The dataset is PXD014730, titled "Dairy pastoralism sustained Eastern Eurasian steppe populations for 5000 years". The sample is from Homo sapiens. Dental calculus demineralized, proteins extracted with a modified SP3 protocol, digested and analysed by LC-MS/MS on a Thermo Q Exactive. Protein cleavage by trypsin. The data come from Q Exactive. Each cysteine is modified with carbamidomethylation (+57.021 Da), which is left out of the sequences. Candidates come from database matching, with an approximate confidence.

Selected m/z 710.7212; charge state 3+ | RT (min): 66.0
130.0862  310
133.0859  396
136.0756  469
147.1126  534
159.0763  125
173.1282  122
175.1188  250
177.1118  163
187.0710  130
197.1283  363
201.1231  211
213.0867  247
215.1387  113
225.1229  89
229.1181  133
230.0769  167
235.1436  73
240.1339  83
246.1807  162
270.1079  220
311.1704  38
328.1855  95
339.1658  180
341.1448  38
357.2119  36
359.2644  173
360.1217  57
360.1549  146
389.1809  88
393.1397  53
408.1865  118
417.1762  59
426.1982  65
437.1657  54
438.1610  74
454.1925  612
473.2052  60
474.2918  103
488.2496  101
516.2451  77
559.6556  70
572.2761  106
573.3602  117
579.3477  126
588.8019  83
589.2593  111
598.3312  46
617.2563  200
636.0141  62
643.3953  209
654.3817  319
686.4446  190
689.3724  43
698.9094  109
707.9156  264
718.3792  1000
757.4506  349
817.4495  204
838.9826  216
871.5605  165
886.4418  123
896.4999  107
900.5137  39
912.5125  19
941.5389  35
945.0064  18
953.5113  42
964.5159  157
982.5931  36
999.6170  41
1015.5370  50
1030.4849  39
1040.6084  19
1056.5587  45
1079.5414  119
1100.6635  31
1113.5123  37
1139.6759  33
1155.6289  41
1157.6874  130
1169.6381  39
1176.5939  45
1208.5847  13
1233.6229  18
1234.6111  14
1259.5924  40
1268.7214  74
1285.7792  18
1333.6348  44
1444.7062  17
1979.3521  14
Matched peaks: 147.1126 y(1); 246.1807 y(2); 359.2644 y(3); 474.2918 y(4); 573.3602 y(5); 686.4446 y(6); 871.5605 y(8); 999.6170 y(9); 1100.6635 y(10); 1157.6874 y(11); 579.3477 y(11)^2; 1285.7792 y(12); 643.3953 y(12)^2; 707.9156 y(13)^2; 757.4506 y(14)^2; 838.9826 y(15)^2; 896.4999 y(16)^2; 953.5113 y(17)^2; 636.0141 y(17)^3; 225.1229 b(2); 339.1658 b(3); 454.1925 b(4); 617.2563 b(5); 1030.4849 b(9); 1259.5924 b(11); 1444.7062 b(13); 886.4418 b(16)^2; 130.0862 y(1)-NH3; 982.5931 y(9)-NH3; 1139.6759 y(11)-H2O; 698.9094 y(13)-H2O^2; 945.0064 y(17)-NH3^2; 437.1657 b(4)-NH3; 1113.5123 b(10)-H2O; 197.1283 a(2); 311.1704 a(3); 426.1982 a(4); 589.2593 a(5); 159.0763 internal-GT; 201.1231 internal-VE-CO; 229.1181 internal-VE; 230.0769 internal-ND; 328.1855 internal-IVD; 357.2119 internal-VEK; 393.1397 internal-NDY; 136.0756 Imm-Y
Shortlist:
#1 [-17.0265]-QINDYVEKGTQGKIVDLVK: 0.99
Molecular formula: C95H156N24O31
Calculated mass: 2129.1368 Da
Error: +2.3 ppm
Intensity explained: 56%
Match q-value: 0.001
Source protein: Alpha-1-antitrypsin (SERPINA1, P01009)
Position in protein: 180-198
Precursor neutral mass: 2129.142 Da